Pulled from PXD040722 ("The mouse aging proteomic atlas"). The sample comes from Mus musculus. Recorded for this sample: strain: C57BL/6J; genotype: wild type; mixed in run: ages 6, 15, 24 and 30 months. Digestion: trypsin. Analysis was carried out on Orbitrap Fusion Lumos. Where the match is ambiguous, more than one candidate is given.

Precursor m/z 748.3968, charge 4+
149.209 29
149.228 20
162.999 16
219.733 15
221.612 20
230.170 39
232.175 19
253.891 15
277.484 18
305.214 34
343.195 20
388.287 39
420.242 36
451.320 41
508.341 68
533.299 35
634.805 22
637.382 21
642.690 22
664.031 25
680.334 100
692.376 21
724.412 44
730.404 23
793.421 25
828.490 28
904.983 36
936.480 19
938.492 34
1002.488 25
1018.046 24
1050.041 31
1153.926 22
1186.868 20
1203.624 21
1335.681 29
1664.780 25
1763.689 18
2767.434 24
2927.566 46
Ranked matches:
* [TMTpro]-NNM[Oxidation]IVVQGDK[TMTpro]HQM[Oxidation]MSEGK[TMTpro] [0.50]
* [TMTpro]-NNM[Oxidation]IVVQGDK[TMTpro]HQMM[Oxidation]SEGK[TMTpro] [0.45]
Taxon: Mus musculus; Precursor neutral mass: 2989.558 Da
Fragment assignments (top candidate):
* 451.32 = y1
* 508.34 = y2
* 637.38 = y3
* 724.41 = y4
* 1002.49 = y6
* 936.48 = y11²⁺
* 1050.04 = y13²⁺
* 533.30 = b2
* 680.33 = b3
* 793.42 = b4
* 938.49 = y6-CH4SO
* 1018.05 = y13-CH4SO²⁺
* 828.49 = b5-CH4SO
* 305.21 = intact tag